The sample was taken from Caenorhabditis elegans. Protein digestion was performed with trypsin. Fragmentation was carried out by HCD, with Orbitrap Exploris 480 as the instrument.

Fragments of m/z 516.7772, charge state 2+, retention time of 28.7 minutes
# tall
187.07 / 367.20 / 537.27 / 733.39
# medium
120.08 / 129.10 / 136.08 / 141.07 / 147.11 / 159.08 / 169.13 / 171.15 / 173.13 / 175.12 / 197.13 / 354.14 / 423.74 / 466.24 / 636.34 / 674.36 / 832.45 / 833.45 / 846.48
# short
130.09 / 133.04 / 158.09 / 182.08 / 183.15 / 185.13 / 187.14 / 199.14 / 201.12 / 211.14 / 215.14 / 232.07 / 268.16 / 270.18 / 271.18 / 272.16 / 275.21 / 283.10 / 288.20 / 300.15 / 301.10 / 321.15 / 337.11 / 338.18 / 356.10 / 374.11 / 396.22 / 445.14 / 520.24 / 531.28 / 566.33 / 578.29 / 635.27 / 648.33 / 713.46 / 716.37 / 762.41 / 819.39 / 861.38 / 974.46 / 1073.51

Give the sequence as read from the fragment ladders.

Precursor: m/z 516.7772; charge: 2+; neutral mass: 1031.540 Da.

y ions, from the C-terminus, starting at water plus a proton (19.018):
y1 175.12: +156.10 = R
y2 338.18: +163.06 = Y
y3 466.24: +128.06 = Q
y4 537.27: +71.03 = A
y5 636.34: +99.07 = V
y6 733.39: +97.05 = P
y7 846.48: +113.09 = L/I
Step from the final y ion to the whole peptide (MH+): 186.07 = tentatively W, or A + D, or E + G, order unknown

The b series is read from the N-terminus and starts from a proton (1.007):
b 187.07: +186.06 = tentatively W, or A + D, or E + G, order unknown
b 300.15: +113.08 = L/I

That gives (186.06 Da)LPVAQYR; these steps do not settle the rest. L stands for leucine or isoleucine, which have the same mass.

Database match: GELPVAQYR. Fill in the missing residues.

- GE: calculated 186.064, observed 186.06
Its calculated mass is 1031.540 Da, and the precursor gives 1031.540.

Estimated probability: 0.99
Fragment assignments:
immonium Y: 136.08
y1-NH3: 158.09
a2: 159.08
internal PV-CO: 169.13
y1: 175.12
internal LP-CO: 183.15
b2: 187.07
internal PV: 197.13
internal LP: 211.14
internal PVA: 268.16
a3: 272.16
b3: 300.15
y2-NH3: 321.15
y2: 338.18
y6++: 367.20
internal PVAQ: 396.22
y7++: 423.74
y3: 466.24
y4-NH3: 520.24
y4: 537.27
y5: 636.34
y6-NH3: 716.37
y6: 733.39
y7: 846.48